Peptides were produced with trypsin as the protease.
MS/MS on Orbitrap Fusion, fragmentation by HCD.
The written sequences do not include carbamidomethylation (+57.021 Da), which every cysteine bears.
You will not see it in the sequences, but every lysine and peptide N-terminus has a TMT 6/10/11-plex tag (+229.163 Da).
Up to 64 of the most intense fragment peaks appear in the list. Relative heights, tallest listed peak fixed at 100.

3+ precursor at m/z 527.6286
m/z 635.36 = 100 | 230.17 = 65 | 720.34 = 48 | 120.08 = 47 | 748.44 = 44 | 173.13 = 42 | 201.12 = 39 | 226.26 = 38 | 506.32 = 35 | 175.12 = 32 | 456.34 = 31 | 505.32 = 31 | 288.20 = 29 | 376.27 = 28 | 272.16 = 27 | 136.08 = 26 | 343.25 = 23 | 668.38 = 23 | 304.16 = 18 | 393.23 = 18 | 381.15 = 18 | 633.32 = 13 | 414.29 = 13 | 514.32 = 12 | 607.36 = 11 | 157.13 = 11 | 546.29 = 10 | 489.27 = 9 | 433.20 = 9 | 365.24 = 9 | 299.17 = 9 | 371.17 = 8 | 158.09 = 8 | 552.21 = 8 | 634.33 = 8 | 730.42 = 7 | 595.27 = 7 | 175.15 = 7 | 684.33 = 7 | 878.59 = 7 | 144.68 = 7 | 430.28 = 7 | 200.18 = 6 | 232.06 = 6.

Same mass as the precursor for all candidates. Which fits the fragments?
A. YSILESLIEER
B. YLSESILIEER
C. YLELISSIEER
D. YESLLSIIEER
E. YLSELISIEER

Option: C; peptide: YLELISSIEER. Matched b and y ions by option: 5 for A, 6 for B, 10 for C, 5 for D and 7 for E.

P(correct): 99%
Identified fragments: 136.08 (Y immonium), 158.09 (y1-17), 175.12 (y1), 230.17 (whole tag), 304.16 (y2), 365.24 (a1), 393.23 (b1), 433.20 (y3), 506.32 (b2), 546.29 (y4), 607.36 (a3), 633.32 (y5), 635.36 (b3), 720.34 (y6), 748.44 (b4)